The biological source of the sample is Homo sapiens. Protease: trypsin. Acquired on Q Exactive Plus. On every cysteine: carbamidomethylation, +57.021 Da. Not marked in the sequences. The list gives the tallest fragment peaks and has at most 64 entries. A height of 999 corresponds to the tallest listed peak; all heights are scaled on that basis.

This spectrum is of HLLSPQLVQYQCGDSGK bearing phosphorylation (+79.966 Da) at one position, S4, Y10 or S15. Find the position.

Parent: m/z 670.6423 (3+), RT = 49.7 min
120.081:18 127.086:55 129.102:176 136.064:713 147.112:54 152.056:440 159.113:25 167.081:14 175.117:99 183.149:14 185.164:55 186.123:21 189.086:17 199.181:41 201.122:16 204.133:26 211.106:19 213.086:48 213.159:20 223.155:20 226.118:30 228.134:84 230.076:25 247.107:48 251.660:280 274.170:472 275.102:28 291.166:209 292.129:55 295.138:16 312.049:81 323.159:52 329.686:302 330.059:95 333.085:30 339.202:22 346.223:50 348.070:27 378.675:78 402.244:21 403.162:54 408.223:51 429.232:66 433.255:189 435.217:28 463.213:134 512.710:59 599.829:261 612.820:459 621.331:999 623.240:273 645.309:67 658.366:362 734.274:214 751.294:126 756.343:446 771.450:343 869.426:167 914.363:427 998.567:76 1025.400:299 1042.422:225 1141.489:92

Modified at S4: HLLS[Phospho]PQLVQYQCGDSGK. For b6 at 756.343, y8 at 914.363 and y9 at 1042.422, S4 gives a match and placement on Y10 gives none. What is seen for y6 at 623.240, b6 at 756.343 and y8 at 914.363 fits S4 and does not fit S15.

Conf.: high
Ions assigned: 129.102 is y1-H2O, 147.112 is y1, 185.164 is int LV-CO, 186.123 is y2-H2O, 204.133 is y2, 213.159 is int LV, 223.155 is a2, 226.118 is int PQ, 228.134 is int VQ, 291.166 is y3, 292.129 is int QY, 329.686 is b6-H3PO4 2+, 333.085 is int CGD, 339.202 is int PQL, 346.223 is b3-H2O, 378.675 is b6 2+, 433.255 is b4-H3PO4, 435.217 is b7 2+, 463.213 is y5, 512.710 is y9-H2O 2+, 623.240 is y6, 658.366 is b6-H3PO4, 734.274 is y7-NH3, 756.343 is b6, 771.450 is b7-H3PO4, 869.426 is b7, 914.363 is y8, 998.567 is b9-H3PO4, 1025.400 is y9-NH3, 1042.422 is y9, 1141.489 is y10